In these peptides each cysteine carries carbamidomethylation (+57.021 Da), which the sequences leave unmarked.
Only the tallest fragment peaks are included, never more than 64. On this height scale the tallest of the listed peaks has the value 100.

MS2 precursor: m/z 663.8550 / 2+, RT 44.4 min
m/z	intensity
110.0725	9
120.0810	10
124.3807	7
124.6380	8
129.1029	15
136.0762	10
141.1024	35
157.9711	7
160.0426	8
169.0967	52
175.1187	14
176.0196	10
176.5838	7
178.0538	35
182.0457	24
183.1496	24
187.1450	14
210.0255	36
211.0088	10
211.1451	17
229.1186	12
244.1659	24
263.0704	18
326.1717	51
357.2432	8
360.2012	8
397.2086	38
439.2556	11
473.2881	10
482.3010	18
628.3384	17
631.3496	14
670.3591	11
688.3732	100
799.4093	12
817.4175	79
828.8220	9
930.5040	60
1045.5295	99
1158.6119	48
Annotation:
mz,ion
175.1187,y1 +R
360.2012,y3 +GQ
473.2881,y4 +L
631.3496,y6 +GT
688.3732,y7 +G
817.4175,y8 +E
930.5040,y9 +L
1045.5295,y10 +D
1158.6119,y11 +L
628.3384,y12^2 +P
169.0967,b2 +AP
397.2086,b4 +LD
670.3591,y7-18
799.4093,y8-18
141.1024,a2
183.1496,internal-PL-28
211.1451,internal-PL
229.1186,internal-LD
326.1717,internal-PLD
439.2556,internal-PLDL
Top candidate: APLDLEGGTLGQR (0.99)
Chemical formula: C56H95N17O20; Precursor error: +1.1 ppm; Bond coverage: 10 of 12; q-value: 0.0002; Residues whose order the peaks leave open: G8-T9, G11-Q12

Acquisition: Protease: trypsin. Instrument = Q Exactive; fragmentation = HCD.